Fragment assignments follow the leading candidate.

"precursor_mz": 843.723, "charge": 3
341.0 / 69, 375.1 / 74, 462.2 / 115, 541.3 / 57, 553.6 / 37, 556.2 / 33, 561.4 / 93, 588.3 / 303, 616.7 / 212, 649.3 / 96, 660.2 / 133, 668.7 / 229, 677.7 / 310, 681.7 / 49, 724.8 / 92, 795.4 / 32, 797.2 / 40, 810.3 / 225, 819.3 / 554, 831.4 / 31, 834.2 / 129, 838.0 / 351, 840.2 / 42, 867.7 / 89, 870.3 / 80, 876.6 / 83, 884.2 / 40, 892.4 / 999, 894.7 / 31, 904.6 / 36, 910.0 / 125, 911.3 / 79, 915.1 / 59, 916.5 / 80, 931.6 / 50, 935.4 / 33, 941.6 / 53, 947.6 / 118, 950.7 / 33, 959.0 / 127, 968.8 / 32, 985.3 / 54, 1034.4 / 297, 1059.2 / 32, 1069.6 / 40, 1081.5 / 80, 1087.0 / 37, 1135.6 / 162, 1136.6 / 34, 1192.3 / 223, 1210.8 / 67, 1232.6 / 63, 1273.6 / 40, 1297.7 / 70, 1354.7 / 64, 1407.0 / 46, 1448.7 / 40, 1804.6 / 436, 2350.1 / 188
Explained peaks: 375.1 [y3], 462.2 [y4], 561.4 [y5], 795.4 [y7], 892.4 [y8], 588.3 [y10++], 1232.6 [y11], 616.7 [y11++], 660.2 [y12++], 1448.7 [y13], 724.8 [y13++], 1804.6 [y16], 840.2 [b7], 541.3 [b9++], 1210.8 [b10], 1297.7 [b11], 649.3 [b11++], 1354.7 [b12], 677.7 [b12++], 819.3 [b14++], 867.7 [b15++], 911.3 [b16++], 985.3 [b17++], 1034.4 [b18++], 1135.6 [b20++], 1192.3 [b21++], 668.7 [b12-H2O++], 810.3 [b14-H2O++], 838.0 [precursor-H2O+++]
Ranked matches:
#1 HETPFLDQLESGPWPSFVSDLK, 0.99
Modified residues: none; Formula: C117H169N27O36; Calculated mass: 2528.2224 Da; Intensity explained: 75%; Backbone bonds with an ion: 14 of 21; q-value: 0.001; Protein: DsrA: sulfite reductase, dissimilatory-type, subunit alpha (dsrA, K0ND70); Measured neutral mass: 2528.147 Da; Residues whose order the peaks leave open: H1-L6, Q8-L9, P13-W14

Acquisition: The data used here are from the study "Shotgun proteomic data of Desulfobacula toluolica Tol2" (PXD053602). The material is from Desulfobacula toluolica Tol2. The sample: strain: Tol2; material: cells. The protein sample was treated with trypsin for digestion. The peptides were measured on Bruker Daltonics amaZon series. Fragments were measured at unit resolution, so match them within 0.5 m/z.